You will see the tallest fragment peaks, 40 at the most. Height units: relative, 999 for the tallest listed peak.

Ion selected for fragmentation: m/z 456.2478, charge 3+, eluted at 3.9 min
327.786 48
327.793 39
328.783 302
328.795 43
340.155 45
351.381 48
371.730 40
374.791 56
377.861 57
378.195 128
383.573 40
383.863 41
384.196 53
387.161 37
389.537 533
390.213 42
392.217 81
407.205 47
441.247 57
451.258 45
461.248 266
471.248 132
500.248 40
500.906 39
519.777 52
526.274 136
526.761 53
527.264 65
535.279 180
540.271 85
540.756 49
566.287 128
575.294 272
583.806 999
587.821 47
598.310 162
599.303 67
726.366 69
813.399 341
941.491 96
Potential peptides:
* SLPQKSQHGRTQ, probability 0.99
Formula: C56H95N21O19; Calculated monoisotopic mass: 1365.7113 Da; Intensity explained: 67%; Bond coverage: 7 of 11; Protein: Myelin basic protein (Mbp, P04370); Observed mass: 1365.722 Da
Peak annotations: y10³⁺ 389.537; y7²⁺ 407.205; int(PQKS) 441.247; y4 461.248; y8²⁺ 471.248; y9-H2O²⁺ 526.274; y9-NH3²⁺ 526.761; y9-NH3²⁺ iso1 527.264; y9²⁺ 535.279; y10-NH3²⁺ 575.294; y10²⁺ 583.806; y5 598.310; y6 726.366; y7 813.399; y8 941.491

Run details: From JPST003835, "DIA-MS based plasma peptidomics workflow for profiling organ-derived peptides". The sample comes from Mus musculus. Recorded for this sample: material: cerebellum; extract: endogenous peptide extract. The peptides under study were measured in the absence of a protease digestion step. Instrument for these spectra: timsTOF HT.